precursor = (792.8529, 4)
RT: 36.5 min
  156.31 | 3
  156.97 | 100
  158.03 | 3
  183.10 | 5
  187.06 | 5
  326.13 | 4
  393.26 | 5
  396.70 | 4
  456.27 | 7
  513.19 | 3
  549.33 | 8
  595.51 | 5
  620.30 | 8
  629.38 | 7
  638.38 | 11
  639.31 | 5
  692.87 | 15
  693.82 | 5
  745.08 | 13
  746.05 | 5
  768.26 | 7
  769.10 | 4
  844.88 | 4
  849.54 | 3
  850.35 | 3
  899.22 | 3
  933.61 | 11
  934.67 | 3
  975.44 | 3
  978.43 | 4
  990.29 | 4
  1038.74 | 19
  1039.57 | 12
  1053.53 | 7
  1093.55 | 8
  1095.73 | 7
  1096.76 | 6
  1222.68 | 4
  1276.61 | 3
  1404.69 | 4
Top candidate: HGVVTSGPGGEDPIDSQMGASTNSSNHPMSSK
Confidence in the match: 0.90
Other candidates: nothing close
Mods: none
Molecular formula: C127H202N40O51S2
Theoretical neutral mass: 3167.3884 Da
Matched intensity: 33%
Cleavages seen: 11 of 31
From protein: Mediator of RNA polymerase II transcription subunit 1 (Med1, Q925J9)
Measured neutral mass: 3167.382 Da
Labelled peaks: b4 (393.26), b9(2+) (396.70), y5 (549.33), y11(2+) (595.51), b7-H2O (620.30), b7 (638.38), b7 iso1 (639.31), y20(3+) (692.87), b10 (849.54), y18(2+) (933.61), b11 (978.43), y20(2+) (1038.74), b12 (1093.55), y12 (1276.61), y14 (1404.69)

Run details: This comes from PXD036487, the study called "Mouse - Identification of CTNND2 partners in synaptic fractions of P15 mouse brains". The sample material stems from Mus musculus. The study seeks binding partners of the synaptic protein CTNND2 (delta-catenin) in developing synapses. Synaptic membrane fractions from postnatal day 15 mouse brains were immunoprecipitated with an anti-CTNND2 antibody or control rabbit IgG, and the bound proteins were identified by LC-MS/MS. Conditions of this sample: strain: Swiss; material: brain synaptic membrane fraction; time: postnatal day 15. For digestion, trypsin was used. Precursors were fragmented using HCD; instrument: Orbitrap Fusion. Fragment masses are of low resolution, good to about 0.5 m/z.